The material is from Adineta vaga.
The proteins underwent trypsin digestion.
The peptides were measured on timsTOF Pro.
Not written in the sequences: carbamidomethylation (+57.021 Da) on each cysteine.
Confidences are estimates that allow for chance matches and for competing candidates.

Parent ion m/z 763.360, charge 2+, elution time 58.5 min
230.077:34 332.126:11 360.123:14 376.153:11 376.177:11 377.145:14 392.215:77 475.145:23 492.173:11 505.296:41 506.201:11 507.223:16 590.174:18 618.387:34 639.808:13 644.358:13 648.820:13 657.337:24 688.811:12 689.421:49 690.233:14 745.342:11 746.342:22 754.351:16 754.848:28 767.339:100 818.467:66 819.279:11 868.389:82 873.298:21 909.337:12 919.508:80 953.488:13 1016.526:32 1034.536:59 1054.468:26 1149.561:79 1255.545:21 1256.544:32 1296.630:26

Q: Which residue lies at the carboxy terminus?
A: Lysine, written K.

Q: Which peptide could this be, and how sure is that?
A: DNFDDTEALISASK
Estimated confidence: confident, 99%

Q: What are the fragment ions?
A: 230.077 -> b2; 360.123 -> b3-17; 377.145 -> b3; 392.215 -> y4; 475.145 -> b4-17; 492.173 -> b4; 505.296 -> y5; 590.174 -> b5-17; 618.387 -> y6; 639.808 -> y12-18^2; 648.820 -> y12^2; 689.421 -> y7; 690.233 -> b6-18; 754.351 -> parent-18^2; 754.848 -> parent-17^2; 818.467 -> y8; 819.279 -> b7-18; 919.508 -> y9; 1016.526 -> y10-18; 1034.536 -> y10; 1149.561 -> y11; 1296.630 -> y12

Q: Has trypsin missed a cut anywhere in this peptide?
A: No site was missed.

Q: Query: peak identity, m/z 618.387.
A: The ion y6 accounts for m/z 618.387: the last 6 residues (LISASK), charge 1+.

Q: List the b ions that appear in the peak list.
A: b2, b3 and b4.